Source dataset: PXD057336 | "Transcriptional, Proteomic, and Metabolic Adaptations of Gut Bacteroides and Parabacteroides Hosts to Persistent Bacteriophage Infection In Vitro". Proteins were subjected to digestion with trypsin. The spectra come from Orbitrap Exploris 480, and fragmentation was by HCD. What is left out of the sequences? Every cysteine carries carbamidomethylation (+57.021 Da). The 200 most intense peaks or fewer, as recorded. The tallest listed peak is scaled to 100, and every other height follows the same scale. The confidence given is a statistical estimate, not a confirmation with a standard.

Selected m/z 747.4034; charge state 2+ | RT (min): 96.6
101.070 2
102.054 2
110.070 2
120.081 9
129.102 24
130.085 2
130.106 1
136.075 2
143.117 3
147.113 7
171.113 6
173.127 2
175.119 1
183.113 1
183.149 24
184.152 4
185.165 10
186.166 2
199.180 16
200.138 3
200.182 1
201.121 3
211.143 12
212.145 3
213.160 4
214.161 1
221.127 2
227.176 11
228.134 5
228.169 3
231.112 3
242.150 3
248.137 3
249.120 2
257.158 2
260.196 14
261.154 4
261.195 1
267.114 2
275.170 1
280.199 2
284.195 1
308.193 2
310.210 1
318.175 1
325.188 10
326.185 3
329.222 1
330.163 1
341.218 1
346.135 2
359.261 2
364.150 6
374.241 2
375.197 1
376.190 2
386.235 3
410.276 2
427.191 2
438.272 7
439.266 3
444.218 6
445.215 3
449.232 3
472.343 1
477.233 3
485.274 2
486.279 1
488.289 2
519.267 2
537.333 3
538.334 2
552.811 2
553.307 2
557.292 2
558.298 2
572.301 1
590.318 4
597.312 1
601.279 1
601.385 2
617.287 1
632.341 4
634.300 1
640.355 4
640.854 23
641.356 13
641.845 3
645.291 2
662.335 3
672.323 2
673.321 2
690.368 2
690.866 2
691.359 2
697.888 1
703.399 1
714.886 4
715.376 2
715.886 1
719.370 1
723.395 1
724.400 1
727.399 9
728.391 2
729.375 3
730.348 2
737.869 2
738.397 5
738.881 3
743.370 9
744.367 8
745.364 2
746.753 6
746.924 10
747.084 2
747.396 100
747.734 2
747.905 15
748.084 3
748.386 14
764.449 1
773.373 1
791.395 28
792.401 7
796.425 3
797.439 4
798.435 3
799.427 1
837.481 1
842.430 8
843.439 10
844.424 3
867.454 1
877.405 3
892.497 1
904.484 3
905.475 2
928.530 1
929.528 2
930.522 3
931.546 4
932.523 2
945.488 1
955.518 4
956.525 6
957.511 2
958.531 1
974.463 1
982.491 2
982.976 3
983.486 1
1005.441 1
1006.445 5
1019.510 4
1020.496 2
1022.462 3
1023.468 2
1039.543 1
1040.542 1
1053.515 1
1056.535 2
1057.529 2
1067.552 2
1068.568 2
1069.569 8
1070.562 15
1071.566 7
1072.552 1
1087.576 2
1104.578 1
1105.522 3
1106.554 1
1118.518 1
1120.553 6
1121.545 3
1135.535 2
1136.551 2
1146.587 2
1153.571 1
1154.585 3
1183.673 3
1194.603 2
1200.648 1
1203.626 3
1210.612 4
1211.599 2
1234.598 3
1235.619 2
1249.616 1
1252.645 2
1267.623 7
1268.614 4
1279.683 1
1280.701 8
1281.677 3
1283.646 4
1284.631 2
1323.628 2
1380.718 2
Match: LIFTDIPSAEM(+15.99)IK
Posterior probability: 90%
Chemical formula: C68H112N14O21S
Theoretical neutral mass: 1492.7847 Da
Precursor error: +5.0 ppm
Share of listed intensity explained: 35%
Peak assignments: precursor^2 = 747.396; y(7) = 791.395; y(1)-H2O = 129.102; a(2) = 199.180; y(2) = 260.196; b(2) = 227.176; imm F = 120.081; y(7)-CH4SO = 727.399; y(7)+i = 792.401; y(11) = 1267.623; y(1) = 147.113; y(10) = 1120.553; int FTD = 364.150; precursor-H2O^2 = 738.397; y(9) = 1019.510; b(5) = 590.318; y(8) = 904.484; y(11)-CH4SO = 1203.626; int IFTD = 477.233; b(11) = 1234.598; a(9) = 930.522; precursor-NH3^2 = 738.881; imm E = 102.054; b(10) = 1087.576; y(1)-NH3 = 130.085; b(3) = 374.241; int PSAEM(+15.99)I = 645.291; y(12) = 1380.718; y(1)-H2O+i = 130.106; int TDI = 330.163; b(5)-H2O = 572.301; y(11)-H2O = 1249.616; a(2)+i = 200.182; b(9) = 958.531; b(6) = 703.399